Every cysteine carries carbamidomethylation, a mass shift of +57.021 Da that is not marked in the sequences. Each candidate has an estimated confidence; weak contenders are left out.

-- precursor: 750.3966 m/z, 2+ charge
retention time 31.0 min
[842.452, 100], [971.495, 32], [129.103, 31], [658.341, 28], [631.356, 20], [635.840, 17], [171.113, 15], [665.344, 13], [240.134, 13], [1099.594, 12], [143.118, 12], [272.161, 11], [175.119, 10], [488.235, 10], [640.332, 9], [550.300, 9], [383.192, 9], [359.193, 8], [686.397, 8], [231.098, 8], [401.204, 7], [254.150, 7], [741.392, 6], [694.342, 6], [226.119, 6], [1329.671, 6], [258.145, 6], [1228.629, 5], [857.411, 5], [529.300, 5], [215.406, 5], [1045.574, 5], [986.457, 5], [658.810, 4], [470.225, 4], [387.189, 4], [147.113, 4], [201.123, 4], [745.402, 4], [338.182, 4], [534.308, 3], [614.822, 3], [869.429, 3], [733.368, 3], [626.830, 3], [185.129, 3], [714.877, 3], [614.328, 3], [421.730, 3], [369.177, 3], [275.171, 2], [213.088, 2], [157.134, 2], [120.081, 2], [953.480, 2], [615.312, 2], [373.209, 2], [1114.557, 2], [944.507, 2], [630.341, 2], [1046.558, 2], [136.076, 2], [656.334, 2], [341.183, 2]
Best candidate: AVTEKEPNPPVYR (confidence 0.99)
Mods: none; Molecular formula: C67H106N18O21; Monoisotopic mass: 1498.7780 Da; Precursor error: +0.4 ppm; Intensity explained: 76%; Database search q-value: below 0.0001; Source protein: Ribosomal protein L18 (Esi_0321_0011, D8LL36); Protein positions: 75-87; Taxon: Ectocarpus siliculosus; Order taken from the database: P10-V11
Fragment matches: 175.119 y1 | 338.182 y2 | 534.308 y4 | 631.356 y5 | 745.402 y6 | 373.209 y6 2+ | 842.452 y7 | 421.730 y7 2+ | 971.495 y8 | 1099.594 y9 | 550.300 y9 2+ | 1228.629 y10 | 614.822 y10 2+ | 1329.671 y11 | 665.344 y11 2+ | 714.877 y12 2+ | 171.113 b2 | 272.161 b3 | 401.204 b4 | 529.300 b5 | 658.341 b6 | 869.429 b8 | 614.328 y5-NH3 | 953.480 y8-H2O | 656.334 y11-H2O 2+ | 254.150 b3-H2O | 383.192 b4-H2O | 640.332 b6-H2O | 143.118 a2 | 741.392 p-H2O 2+ | 201.123 int. VT | 213.088 int. TE-H2O | 231.098 int. TE | 240.134 int. EK-H2O | 258.145 int. EK | 341.183 int. TEK-H2O | 359.193 int. TEK | 369.177 int. EKE-H2O | 387.189 int. EKE | 488.235 int. TEKE | 136.076 Imm-Y

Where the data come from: The sample was obtained from Ectocarpus siliculosus. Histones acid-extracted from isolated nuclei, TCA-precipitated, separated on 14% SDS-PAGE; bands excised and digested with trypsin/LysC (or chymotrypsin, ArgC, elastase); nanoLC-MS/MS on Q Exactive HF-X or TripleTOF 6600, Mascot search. Experimental condition: strain: Ec32; material: histones from isolated nuclei; extract: acid-extracted histones, SDS-PAGE gel band, protease digest. The proteins had been digested by trypsin. The instrument in this experiment was Q Exactive HF-X; ions were fragmented by HCD.